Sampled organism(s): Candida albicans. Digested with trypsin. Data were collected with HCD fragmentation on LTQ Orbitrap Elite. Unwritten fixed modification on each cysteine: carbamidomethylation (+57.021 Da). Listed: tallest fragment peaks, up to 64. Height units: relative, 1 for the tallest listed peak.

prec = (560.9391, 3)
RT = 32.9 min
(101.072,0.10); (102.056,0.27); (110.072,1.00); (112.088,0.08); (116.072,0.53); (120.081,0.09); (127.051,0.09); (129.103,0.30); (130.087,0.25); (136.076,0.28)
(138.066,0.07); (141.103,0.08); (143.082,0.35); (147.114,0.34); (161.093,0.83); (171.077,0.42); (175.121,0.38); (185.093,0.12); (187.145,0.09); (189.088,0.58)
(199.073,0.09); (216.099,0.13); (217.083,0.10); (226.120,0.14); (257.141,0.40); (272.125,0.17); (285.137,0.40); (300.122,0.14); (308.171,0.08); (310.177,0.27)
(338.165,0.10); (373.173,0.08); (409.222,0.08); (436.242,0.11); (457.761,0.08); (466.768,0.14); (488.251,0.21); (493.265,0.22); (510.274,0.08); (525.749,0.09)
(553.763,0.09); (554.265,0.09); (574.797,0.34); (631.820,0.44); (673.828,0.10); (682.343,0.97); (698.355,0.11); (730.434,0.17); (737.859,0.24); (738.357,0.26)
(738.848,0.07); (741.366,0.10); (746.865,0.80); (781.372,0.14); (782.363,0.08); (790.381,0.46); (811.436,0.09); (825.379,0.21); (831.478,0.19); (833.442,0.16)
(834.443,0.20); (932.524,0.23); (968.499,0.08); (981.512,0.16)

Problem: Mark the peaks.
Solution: 102.056 -> imm(E); 112.088 -> imm(R-NH3); 136.076 -> imm(Y); 161.093 -> a2; 171.077 -> b2-H2O; 175.121 -> y1; 185.093 -> internal-PS; 189.088 -> b2; 199.073 -> internal-SE-H2O; 216.099 -> internal-TN; 217.083 -> internal-SE; 300.122 -> b3-H2O; 436.242 -> y7++; 488.251 -> y4; 493.265 -> y8++; 574.797 -> y9++; 631.820 -> y10++; 673.828 -> y11-NH3++; 682.343 -> y11++; 737.859 -> y12-H2O++; 738.357 -> y12-NH3++; 741.366 -> y6-NH3; 746.865 -> y12++; 781.372 -> y13-H2O++; 790.381 -> y13++; 968.499 -> y8-NH3

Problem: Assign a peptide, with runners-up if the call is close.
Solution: TSETNYNLNRPSER 99%
Looks chimeric with: STTTGHLIYK/2 at m/z 560.81, with 147.114 -> y1; 310.177 -> y2; 698.355 -> b7; 730.434 -> y6; 811.436 -> b8; 831.478 -> y7; 932.524 -> y8